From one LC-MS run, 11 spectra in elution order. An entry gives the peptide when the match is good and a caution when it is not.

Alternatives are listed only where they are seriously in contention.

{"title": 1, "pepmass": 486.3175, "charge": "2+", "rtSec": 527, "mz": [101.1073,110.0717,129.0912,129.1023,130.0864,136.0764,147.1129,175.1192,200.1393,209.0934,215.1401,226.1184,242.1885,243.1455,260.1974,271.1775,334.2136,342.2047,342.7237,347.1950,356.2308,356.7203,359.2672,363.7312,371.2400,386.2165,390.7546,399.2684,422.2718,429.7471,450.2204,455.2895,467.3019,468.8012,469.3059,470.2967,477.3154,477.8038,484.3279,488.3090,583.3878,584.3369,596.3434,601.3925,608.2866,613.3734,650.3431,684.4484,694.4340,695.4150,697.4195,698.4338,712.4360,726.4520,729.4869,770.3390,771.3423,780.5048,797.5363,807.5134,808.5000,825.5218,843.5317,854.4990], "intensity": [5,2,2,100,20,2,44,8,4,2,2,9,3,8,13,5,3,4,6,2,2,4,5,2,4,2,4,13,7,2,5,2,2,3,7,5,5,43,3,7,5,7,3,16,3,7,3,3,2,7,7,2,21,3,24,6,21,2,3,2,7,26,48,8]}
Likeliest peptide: KNKIEVIK 0.99
Mods: none
Formula: C44H82N12O12
Explained intensity: 76%
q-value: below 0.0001
From protein: Dihydrolipoyl dehydrogenase (Celly_0193, F0RGK3)
Position in protein: 103-110
Protein's organism: Cellulophaga lytica
Peak assignments: 101.1073 (a1); 129.1023 (y1-H2O); 130.0864 (y1-NH3); 147.1129 (y1); 226.1184 (b2-NH3); 242.1885 (y2-H2O); 243.1455 (b2); 260.1974 (y2); 342.2047 (internal-IEV); 356.2308 (internal-NKI); 356.7203 (b6 2+); 359.2672 (y3); 371.2400 (b3); 422.2718 (y7 2+); 455.2895 (internal-IEVI); 467.3019 (b4-NH3); 470.2967 (y4-H2O); 477.3154 (parent-H2O 2+); 477.8038 (parent-NH3 2+); 484.3279 (b4); 488.3090 (y4); 583.3878 (y5-H2O); 596.3434 (b5-NH3); 601.3925 (y5); 613.3734 (b5); 694.4340 (b6-H2O); 695.4150 (b6-NH3); 712.4360 (b6); 729.4869 (y6); 807.5134 (b7-H2O); 808.5000 (b7-NH3); 825.5218 (b7); 843.5317 (y7)

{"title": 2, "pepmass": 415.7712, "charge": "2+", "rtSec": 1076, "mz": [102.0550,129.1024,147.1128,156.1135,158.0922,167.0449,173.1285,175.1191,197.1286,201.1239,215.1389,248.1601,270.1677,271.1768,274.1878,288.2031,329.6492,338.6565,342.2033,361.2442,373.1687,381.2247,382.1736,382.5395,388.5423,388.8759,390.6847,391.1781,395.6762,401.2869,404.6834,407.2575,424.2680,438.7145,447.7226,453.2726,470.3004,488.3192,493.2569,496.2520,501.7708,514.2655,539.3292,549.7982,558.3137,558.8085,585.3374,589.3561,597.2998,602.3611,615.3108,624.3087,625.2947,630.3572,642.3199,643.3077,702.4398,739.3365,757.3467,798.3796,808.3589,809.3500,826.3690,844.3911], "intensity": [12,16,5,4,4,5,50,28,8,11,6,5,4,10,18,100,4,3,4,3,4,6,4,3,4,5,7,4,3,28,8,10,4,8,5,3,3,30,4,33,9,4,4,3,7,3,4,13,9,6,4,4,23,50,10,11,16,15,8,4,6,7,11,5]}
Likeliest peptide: KLLDITK 0.90
Mods: none
Formula: C38H71N9O11
Explained intensity: 10%
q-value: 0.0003
From protein: Methionine aminopeptidase (map, F0RB53)
Position in protein: 121-127
Protein's organism: Cellulophaga lytica
Peak assignments: 129.1024 (y1-H2O); 147.1128 (y1); 248.1601 (y2); 361.2442 (y3); 407.2575 (parent-NH3 2+); 453.2726 (b4-NH3); 470.3004 (b4); 589.3561 (y5); 702.4398 (y6)
Probably mixed in: ELRDENSILR, charge 3, m/z 415.56; its peaks: 175.1191 (y1); 288.2031 (y2); 401.2869 (y3); 488.3192 (y4); 514.2655 (b4); 602.3611 (y5); 643.3077 (b5); 757.3467 (b6)

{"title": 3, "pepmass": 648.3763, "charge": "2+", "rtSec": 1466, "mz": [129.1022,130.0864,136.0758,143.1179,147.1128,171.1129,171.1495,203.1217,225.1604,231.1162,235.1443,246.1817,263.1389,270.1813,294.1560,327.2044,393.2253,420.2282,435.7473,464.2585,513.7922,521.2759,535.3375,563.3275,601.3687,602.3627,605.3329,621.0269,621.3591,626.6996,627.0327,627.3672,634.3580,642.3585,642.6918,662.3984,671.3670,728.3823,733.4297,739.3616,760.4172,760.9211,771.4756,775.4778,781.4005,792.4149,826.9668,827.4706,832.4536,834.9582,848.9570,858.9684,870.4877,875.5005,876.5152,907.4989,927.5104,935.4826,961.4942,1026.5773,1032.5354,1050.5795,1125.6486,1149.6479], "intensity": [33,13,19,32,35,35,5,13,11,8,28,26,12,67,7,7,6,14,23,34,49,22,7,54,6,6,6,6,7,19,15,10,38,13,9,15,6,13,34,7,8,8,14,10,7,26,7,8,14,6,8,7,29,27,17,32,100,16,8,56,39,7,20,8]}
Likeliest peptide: GIVVGHVLTC[+71.0371]VK 0.90
From protein: Phenylalanine--tRNA ligase beta subunit (pheT, F0R9Z1)
Position in protein: 47-58
Protein's organism: Cellulophaga lytica
Peak assignments: 129.1022 (y1-H2O); 130.0864 (y1-NH3); 143.1179 (a2); 147.1128 (y1); 171.1129 (b2); 246.1817 (y2); 270.1813 (b3); 294.1560 (internal-VGH); 393.2253 (internal-VVGH); 420.2282 (y3); 435.7473 (y7 2+); 464.2585 (y8 2+); 513.7922 (y9 2+); 521.2759 (y4); 535.3375 (a6); 563.3275 (b6); 634.3580 (y5); 662.3984 (b7); 733.4297 (y6); 775.4778 (b8); 870.4877 (y7); 927.5104 (y8); 1026.5773 (y9); 1050.5795 (b10); 1125.6486 (y10); 1149.6479 (b11)
Probably mixed in: YVAETEINLSR, charge 2, m/z 647.83; its peaks: 263.1389 (b2); 602.3627 (y5); 832.4536 (y7); 961.4942 (y8); 1032.5354 (y9)

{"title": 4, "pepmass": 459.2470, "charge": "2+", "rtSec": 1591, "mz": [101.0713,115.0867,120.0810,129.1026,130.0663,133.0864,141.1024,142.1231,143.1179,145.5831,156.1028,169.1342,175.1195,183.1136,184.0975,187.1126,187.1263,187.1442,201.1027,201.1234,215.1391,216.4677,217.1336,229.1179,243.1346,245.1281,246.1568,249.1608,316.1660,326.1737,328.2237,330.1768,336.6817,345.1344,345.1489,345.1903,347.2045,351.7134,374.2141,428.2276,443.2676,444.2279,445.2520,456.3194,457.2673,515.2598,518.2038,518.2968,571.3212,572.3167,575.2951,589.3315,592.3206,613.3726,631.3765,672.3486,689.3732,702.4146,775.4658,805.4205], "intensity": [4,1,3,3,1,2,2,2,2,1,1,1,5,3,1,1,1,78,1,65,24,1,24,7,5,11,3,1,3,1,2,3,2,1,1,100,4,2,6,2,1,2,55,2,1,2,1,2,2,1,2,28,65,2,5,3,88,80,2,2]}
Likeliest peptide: DLPFAQAR 0.99
Mods: none
Formula: C41H64N12O12
Explained intensity: 62%
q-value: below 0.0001
From protein: Thiol peroxidase (tpx, F0RDA7)
Position in protein: 85-92
Protein's organism: Cellulophaga lytica
Peak assignments: 101.0713 (imm Q); 120.0810 (imm F); 175.1195 (y1); 201.1234 (a2); 217.1336 (internal-PF-CO); 229.1179 (b2); 245.1281 (internal-PF); 246.1568 (y2); 316.1660 (internal-PFA); 326.1737 (b3); 336.6817 (y6-NH3 2+); 345.1903 (y6 2+); 374.2141 (y3); 428.2276 (y4-NH3); 444.2279 (internal-PFAQ); 445.2520 (y4); 515.2598 (internal-PFAQA); 575.2951 (y5-NH3); 592.3206 (y5); 689.3732 (y6)

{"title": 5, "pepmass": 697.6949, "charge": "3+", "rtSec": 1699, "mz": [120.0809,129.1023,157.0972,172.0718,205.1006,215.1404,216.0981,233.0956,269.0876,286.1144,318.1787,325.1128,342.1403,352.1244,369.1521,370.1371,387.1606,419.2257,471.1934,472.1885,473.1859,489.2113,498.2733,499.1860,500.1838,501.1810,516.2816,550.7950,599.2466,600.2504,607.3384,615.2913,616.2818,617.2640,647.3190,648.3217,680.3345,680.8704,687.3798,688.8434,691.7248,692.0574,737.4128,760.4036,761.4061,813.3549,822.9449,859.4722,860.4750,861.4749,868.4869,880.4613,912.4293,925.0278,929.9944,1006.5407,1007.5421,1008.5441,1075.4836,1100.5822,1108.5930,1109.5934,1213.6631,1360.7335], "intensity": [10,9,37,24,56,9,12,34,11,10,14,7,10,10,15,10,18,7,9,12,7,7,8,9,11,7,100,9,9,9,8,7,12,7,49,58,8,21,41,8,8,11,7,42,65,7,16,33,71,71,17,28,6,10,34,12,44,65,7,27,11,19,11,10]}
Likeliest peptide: TMVDGNIFIGNNKPSTGGIR 0.90
Mods: none
Formula: C89H147N27O29S
Explained intensity: 25%
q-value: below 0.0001
From protein: Poly(Beta-D-mannuronate) lyase (Celly_0294, F0RHM0)
Position in protein: 266-285
Protein's organism: Cellulophaga lytica
Peak assignments: 120.0809 (imm F); 205.1006 (a2); 216.0981 (internal-TGG); 233.0956 (b2); 550.7950 (y11 2+); 600.2504 (b6-H2O); 607.3384 (y12 2+); 680.8704 (y13 2+); 687.3798 (y7); 737.4128 (y14 2+); 822.9449 (y16 2+); 880.4613 (y17 2+); 929.9944 (y18 2+); 1100.5822 (y11); 1213.6631 (y12); 1360.7335 (y13)
Probably mixed in: GNNTFVIMPTGGGK, charge 2, m/z 696.85; its peaks: 172.0718 (b2); 286.1144 (b3); 318.1787 (y4); 387.1606 (b4); 419.2257 (y5); 516.2816 (y6); 647.3190 (y7); 760.4036 (y8); 859.4722 (y9); 1006.5407 (y10)

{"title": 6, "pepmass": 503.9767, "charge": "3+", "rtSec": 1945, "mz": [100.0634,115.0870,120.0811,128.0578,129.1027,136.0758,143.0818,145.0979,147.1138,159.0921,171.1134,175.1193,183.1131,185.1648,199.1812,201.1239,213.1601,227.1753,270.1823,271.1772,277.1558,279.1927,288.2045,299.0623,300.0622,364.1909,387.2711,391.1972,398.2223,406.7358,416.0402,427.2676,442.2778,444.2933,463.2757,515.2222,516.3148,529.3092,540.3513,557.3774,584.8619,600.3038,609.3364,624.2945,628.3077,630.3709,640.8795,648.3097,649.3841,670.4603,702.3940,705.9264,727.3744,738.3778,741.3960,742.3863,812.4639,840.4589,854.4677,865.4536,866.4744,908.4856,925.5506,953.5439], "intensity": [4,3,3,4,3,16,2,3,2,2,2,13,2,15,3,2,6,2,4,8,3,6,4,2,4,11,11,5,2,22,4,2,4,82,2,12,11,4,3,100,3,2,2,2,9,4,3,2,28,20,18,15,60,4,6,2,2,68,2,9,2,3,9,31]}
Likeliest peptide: VIERNDLILGVIR 0.99
Mods: none
Formula: C67H120N20O19
Explained intensity: 74%
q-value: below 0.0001
From protein: N-acetylglucosamine kinase (Celly_2599, F0R9S1)
Position in protein: 256-268
Protein's organism: Cellulophaga lytica
Peak assignments: 171.1134 (internal-LG); 175.1193 (y1); 185.1648 (a2); 199.1812 (internal-LI-CO); 213.1601 (b2); 227.1753 (internal-LI); 270.1823 (internal-LGV); 271.1772 (y2-NH3); 279.1927 (y5 2+); 288.2045 (y2); 364.1909 (b6 2+); 387.2711 (y3); 427.2676 (y4-NH3); 444.2933 (y4); 515.2222 (internal-ERND); 540.3513 (y5-NH3); 557.3774 (y5); 584.8619 (y10 2+); 649.3841 (y11 2+); 670.4603 (y6); 705.9264 (y12 2+); 727.3744 (b6); 812.4639 (a7); 840.4589 (b7); 925.5506 (a8); 953.5439 (b8)

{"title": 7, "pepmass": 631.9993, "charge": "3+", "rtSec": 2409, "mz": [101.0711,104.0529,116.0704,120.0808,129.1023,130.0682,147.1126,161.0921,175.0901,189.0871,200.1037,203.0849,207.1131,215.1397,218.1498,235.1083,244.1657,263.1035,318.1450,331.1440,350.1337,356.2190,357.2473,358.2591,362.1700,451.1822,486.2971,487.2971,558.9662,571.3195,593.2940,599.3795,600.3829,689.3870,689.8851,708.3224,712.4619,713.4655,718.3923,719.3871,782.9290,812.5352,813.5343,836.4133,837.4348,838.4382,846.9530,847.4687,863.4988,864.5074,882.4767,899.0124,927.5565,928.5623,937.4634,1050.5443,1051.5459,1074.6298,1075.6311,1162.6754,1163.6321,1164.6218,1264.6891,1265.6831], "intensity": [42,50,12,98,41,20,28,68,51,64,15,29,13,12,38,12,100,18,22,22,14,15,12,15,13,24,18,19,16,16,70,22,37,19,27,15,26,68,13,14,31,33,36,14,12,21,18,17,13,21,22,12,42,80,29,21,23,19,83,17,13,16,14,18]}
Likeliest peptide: MAQWLTLITKDPYDAK 0.99
Mods: none
Formula: C87H136N20O25S
Explained intensity: 31%
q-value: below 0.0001
From protein: Peptidase S9B dipeptidylpeptidase IV domain protein (Celly_3205, F0REK7)
Position in protein: 94-109
Protein's organism: Cellulophaga lytica
Peak assignments: 101.0711 (imm Q); 104.0529 (imm M); 129.1023 (y1-H2O); 147.1126 (y1); 175.0901 (a2); 203.0849 (b2); 218.1498 (y2); 331.1440 (b3); 350.1337 (internal-YDA); 593.2940 (y5); 689.3870 (y12 2+); 689.8851 (y12 2+ 13C); 708.3224 (y6); 836.4133 (y7); 937.4634 (y8); 1050.5443 (y9); 1051.5459 (y9 13C); 1163.6321 (y10); 1264.6891 (y11); 1265.6831 (y11 13C)
Probably mixed in: TSFDVLIEIPK, charge 2, m/z 631.36; its peaks: 189.0871 (b2); 244.1657 (y2); 357.2473 (y3); 451.1822 (b4); 599.3795 (y5); 712.4619 (y6)

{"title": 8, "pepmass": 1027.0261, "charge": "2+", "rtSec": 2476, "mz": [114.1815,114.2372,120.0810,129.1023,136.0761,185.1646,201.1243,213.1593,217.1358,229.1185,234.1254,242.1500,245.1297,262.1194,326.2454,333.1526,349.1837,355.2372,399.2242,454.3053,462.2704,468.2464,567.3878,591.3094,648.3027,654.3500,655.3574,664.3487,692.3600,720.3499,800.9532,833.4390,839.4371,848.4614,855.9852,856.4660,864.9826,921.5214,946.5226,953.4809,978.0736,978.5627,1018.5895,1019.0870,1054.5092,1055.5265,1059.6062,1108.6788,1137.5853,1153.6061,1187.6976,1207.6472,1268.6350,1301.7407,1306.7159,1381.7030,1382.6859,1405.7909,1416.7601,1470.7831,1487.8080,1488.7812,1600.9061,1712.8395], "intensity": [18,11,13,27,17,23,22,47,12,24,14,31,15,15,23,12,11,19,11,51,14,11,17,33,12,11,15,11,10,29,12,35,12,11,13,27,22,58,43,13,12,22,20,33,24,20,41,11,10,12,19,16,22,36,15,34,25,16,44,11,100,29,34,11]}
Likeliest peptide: DIIGSSVLDVTNFTTNTQK 0.99
Mods: none
Formula: C88H145N23O33
Explained intensity: 19%
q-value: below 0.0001
From protein: Molybdopterin synthase sulfur carrier subunit (Celly_2801, F0RB41)
Position in protein: 11-29
Protein's organism: Cellulophaga lytica
Peak assignments: 120.0810 (imm F); 129.1023 (y1-H2O); 201.1243 (a2); 229.1185 (b2); 399.2242 (b4); 468.2464 (b5-H2O); 591.3094 (y5); 654.3500 (b7-H2O); 692.3600 (y6); 839.4371 (y7); 953.4809 (y8); 1054.5092 (y9); 1153.6061 (y10); 1268.6350 (y11); 1381.7030 (y12)
Probably mixed in: VLLQIADNKLLLEELSSR, charge 2, m/z 1027.60; its peaks: 213.1593 (b2); 326.2454 (b3); 349.1837 (y3); 454.3053 (b4); 462.2704 (y4); 567.3878 (b5); 833.4390 (y7); 946.5226 (y8); 1059.6062 (y9); 1108.6788 (b10); 1187.6976 (y10); 1301.7407 (y11); 1487.8080 (y13); 1600.9061 (y14)

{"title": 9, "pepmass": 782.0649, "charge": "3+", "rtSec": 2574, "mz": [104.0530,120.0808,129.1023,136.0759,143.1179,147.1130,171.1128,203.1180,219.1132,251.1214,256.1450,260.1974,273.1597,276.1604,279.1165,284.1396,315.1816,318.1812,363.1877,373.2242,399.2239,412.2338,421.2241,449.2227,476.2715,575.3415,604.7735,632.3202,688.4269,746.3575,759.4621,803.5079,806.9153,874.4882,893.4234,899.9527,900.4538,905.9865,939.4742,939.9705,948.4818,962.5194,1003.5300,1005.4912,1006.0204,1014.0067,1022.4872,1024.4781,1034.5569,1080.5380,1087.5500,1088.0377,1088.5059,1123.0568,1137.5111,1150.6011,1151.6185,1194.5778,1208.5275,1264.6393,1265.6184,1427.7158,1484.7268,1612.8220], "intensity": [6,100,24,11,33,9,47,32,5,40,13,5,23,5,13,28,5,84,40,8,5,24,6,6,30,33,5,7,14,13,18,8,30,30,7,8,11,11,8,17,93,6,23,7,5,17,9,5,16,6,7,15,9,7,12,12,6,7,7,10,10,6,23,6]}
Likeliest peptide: VAFMPWKGYNFEDAIVISEK 0.99
Mods: none
Formula: C111H162N24O30S
Explained intensity: 81%
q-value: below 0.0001
From protein: DNA-directed RNA polymerase subunit beta (rpoB, F0RA30)
Position in protein: 766-785
Protein's organism: Cellulophaga lytica
Peak assignments: 104.0530 (imm M); 120.0808 (imm F); 129.1023 (y1-H2O); 136.0759 (imm Y); 143.1179 (a2); 147.1130 (y1); 171.1128 (b2); 219.1132 (internal-AF); 251.1214 (internal-FM-CO); 256.1450 (internal-PW-CO); 279.1165 (internal-FM); 284.1396 (internal-PW); 315.1816 (internal-WK); 318.1812 (b3); 363.1877 (y3); 399.2239 (internal-DAIV); 412.2338 (internal-PWK); 421.2241 (a4); 449.2227 (b4); 476.2715 (y4); 575.3415 (y5); 632.3202 (internal-PWKGY); 688.4269 (y6); 746.3575 (internal-PWKGYN); 759.4621 (y7); 806.9153 (y14 2+); 874.4882 (y8); 899.9527 (y15 2+); 900.4538 (y15 2+ 13C); 939.4742 (y16-H2O 2+); 939.9705 (y16-NH3 2+); 948.4818 (y16 2+); 1003.5300 (y9); 1005.4912 (y17-NH3 2+); 1014.0067 (y17 2+); 1080.5380 (b9); 1123.0568 (y19 2+); 1150.6011 (y10); 1194.5778 (b10); 1264.6393 (y11); 1427.7158 (y12); 1484.7268 (y13); 1612.8220 (y14)

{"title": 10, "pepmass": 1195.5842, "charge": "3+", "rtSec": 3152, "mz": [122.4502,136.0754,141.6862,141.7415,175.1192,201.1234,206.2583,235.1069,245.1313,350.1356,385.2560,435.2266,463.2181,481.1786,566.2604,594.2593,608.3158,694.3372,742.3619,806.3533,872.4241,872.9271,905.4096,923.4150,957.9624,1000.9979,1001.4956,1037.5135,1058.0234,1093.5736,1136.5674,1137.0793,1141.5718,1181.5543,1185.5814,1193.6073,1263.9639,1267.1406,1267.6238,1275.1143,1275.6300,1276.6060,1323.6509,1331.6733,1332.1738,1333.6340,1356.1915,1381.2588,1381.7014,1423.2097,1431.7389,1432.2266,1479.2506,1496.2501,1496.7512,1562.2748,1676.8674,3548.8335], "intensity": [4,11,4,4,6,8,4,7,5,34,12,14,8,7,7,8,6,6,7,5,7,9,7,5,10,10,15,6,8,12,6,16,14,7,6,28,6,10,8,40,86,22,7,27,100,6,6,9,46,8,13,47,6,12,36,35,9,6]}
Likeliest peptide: YADIMETVLYNSALSGINLEGDRYYYANPLR 0.99
Mods: none
Formula: C161H242N40O51S
Explained intensity: 40%
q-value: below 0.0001
From protein: Glycoside hydrolase family 127 protein (Celly_1799, F0RBY8)
Position in protein: 400-430
Protein's organism: Cellulophaga lytica
Peak assignments: 136.0754 (imm Y); 175.1192 (y1); 235.1069 (b2); 350.1356 (b3); 385.2560 (y3); 435.2266 (a4); 463.2181 (b4); 566.2604 (a5); 594.2593 (b5); 608.3158 (y9 2+); 694.3372 (y11 2+); 806.3533 (b7-H2O); 872.4241 (y14 2+); 872.9271 (y14 2+ 13C); 905.4096 (b8-H2O); 923.4150 (b8); 1000.9979 (y17 2+); 1001.4956 (y17 2+ 13C); 1136.5674 (y20 2+); 1181.5543 (b10-H2O); 1193.6073 (y21 2+); 1275.1143 (y22 2+); 1331.6733 (y23 2+); 1423.2097 (y25-NH3 2+); 1431.7389 (y25 2+); 1496.2501 (y26 2+); 1496.7512 (y26 2+ 13C)

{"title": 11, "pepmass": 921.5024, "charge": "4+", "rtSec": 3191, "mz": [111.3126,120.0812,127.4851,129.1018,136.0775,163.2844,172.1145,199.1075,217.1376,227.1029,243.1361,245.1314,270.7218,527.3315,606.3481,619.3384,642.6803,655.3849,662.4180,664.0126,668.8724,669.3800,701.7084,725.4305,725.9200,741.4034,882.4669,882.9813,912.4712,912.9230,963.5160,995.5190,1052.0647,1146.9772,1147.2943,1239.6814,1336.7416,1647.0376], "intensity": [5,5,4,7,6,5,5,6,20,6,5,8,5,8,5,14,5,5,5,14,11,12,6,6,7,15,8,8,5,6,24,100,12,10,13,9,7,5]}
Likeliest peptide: MLPTALQQKDLLEVLPEVEQYTIDKLM[+15.9949]PAIAR 0.60
Peak assignments: 136.0775 (imm Y); 199.1075 (internal-PT); 217.1376 (a2); 227.1029 (internal-PE); 243.1361 (internal-LE); 245.1314 (b2); 527.3315 (y5); 664.0126 (y17 3+); 701.7084 (y18 3+); 741.4034 (b13 2+); 882.4669 (y15 2+); 963.5160 (y17-CH4SO 2+); 995.5190 (y17 2+); 1052.0647 (y18 2+); 1146.9772 (y30 3+); 1239.6814 (b11)

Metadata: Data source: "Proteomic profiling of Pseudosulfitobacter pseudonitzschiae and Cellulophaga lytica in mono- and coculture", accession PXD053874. Species listed for the study: Cellulophaga lytica and Pseudosulfitobacter pseudonitzschiae. Recorded for this sample: material: cells from agar colonies; medium: RMAR agar (1.2% agar). Proteins were digested with trypsin. Instrument: Orbitrap Exploris 480; fragmentation: HCD.